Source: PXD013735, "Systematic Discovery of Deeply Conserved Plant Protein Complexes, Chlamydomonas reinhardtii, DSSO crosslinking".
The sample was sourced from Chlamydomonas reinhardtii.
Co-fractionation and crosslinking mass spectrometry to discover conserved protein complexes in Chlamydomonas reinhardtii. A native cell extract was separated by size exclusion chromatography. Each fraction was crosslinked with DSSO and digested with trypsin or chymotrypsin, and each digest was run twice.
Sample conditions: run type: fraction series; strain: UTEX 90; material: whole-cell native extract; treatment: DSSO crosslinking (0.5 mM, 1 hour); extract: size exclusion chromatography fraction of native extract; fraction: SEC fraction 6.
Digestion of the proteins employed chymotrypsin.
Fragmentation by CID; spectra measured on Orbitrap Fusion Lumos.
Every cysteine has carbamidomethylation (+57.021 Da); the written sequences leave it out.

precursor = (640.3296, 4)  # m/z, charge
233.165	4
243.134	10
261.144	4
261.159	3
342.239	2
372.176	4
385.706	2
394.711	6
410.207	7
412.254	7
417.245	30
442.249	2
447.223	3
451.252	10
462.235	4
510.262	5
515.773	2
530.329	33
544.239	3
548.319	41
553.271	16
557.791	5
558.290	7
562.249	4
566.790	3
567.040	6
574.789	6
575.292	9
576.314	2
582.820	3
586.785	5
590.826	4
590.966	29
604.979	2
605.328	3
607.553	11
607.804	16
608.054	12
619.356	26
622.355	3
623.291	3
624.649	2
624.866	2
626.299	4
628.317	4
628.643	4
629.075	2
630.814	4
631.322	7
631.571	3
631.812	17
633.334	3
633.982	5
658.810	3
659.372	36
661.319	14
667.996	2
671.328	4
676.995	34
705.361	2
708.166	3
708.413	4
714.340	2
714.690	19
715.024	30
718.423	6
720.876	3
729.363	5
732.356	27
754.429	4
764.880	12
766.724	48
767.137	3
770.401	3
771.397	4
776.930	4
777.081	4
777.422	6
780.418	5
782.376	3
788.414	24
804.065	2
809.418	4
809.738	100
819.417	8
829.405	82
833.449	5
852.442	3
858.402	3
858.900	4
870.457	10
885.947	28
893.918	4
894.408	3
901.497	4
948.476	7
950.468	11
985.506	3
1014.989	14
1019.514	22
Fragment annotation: {"243.13": "y2-H2O", "261.14": "y2", "372.18": "int ELE", "385.71": "y6-H2O^2", "394.71": "y6^2", "417.25": "y3", "442.25": "y7-H2O^2", "451.25": "y7^2", "510.26": "b15^3", "515.77": "y8^2", "530.33": "y4", "553.27": "b16^3", "558.29": "y15^3", "590.97": "b17^3", "633.98": "b18^3", "659.37": "y5", "671.33": "y12-NH3^2", "677.00": "b19^3", "714.69": "b20^3", "715.02": "b20^3 M+1", "729.36": "b14^2", "764.88": "b15^2", "766.72": "b21^3", "770.40": "y6-H2O", "788.41": "y6", "809.74": "b22^3", "829.41": "b16^2", "885.95": "b17^2", "901.50": "y7", "950.47": "b18^2", "1014.99": "b19^2"}
Proposed peptides:
- VEAKSELEGTRADAAELEELREL	90%
Error: +0.8 ppm
Matched intensity: 59%
Bonds covered: 10 of 22
Species: Chlamydomonas reinhardtii
Measured neutral mass: 2557.289 Da
Stretches of unproven order: V1-E8, G9-A14